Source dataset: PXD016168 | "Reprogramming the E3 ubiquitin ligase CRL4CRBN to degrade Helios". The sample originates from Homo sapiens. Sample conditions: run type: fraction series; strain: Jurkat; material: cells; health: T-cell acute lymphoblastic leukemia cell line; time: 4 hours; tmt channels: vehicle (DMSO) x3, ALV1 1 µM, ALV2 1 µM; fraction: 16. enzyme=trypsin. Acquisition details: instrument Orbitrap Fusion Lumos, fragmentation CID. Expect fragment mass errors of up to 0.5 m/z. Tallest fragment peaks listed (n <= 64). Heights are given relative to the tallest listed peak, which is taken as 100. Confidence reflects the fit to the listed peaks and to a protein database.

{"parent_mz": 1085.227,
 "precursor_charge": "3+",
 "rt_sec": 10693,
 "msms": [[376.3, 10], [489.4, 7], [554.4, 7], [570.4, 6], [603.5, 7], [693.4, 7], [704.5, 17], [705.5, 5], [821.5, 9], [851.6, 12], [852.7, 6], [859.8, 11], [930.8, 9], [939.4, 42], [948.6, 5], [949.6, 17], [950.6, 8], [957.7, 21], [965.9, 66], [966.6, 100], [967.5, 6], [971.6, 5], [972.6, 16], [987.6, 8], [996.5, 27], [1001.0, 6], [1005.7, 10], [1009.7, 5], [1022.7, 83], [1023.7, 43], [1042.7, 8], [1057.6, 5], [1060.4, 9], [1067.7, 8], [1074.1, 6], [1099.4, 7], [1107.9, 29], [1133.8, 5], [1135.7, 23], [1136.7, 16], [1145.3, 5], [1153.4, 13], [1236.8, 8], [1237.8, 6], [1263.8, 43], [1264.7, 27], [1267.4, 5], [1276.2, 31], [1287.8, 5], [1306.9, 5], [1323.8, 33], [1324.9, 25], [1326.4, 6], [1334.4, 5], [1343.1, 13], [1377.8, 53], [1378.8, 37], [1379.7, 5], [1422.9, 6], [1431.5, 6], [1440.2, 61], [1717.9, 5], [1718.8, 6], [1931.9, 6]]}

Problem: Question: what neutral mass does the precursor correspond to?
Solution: Multiplying (m/z − 1.00728) by 3 gives a neutral mass of 3252.659 Da.

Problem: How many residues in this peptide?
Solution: 24 residues long.

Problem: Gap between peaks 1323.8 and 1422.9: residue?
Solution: The residue mass of valine (V) is 99.1, which matches the gap of 99.1.

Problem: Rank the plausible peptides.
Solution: [TMT6plex]-TSFQQQWQNPNENVSTIGNFTNLK[TMT6plex]
Estimated confidence: 99%

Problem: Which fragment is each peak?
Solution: 376.3 y1 | 489.4 y2 | 603.5 y3 | 693.4 b4 | 704.5 y4 | 705.5 y4 isotope | 821.5 b5 | 851.6 y5 | 852.7 y5 isotope | 859.8 b12++ | 939.4 y15++ | 948.6 y6-NH3 | 949.6 b6 | 950.6 b6 isotope | 965.9 b14++ | 996.5 y16++ | 1005.7 y7-NH3 | 1009.7 b15++ | 1022.7 y7 | 1023.7 y7 isotope | 1060.4 y17++ or b16++ | 1107.9 b17-H2O++ | 1135.7 y8 | 1136.7 y8 isotope | 1145.3 b18++ | 1153.4 y18++ | 1236.8 y9 | 1237.8 y9 isotope | 1263.8 b8 | 1264.7 b8 isotope | 1306.9 y10-NH3 | 1323.8 y10 | 1324.9 y10 isotope | 1326.4 b21++ | 1377.8 b9 | 1378.8 b9 isotope | 1422.9 y11 | 1717.9 b12 | 1718.8 b12 isotope

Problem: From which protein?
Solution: Retroelement silencing factor 1 (RESF1, Q9HCM1), residues 318 to 341.

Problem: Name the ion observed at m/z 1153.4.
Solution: Ion y18++ is the peak at m/z 1153.4: the last 18 residues (WQNPNENVSTIGNFTNLK), charge 2+.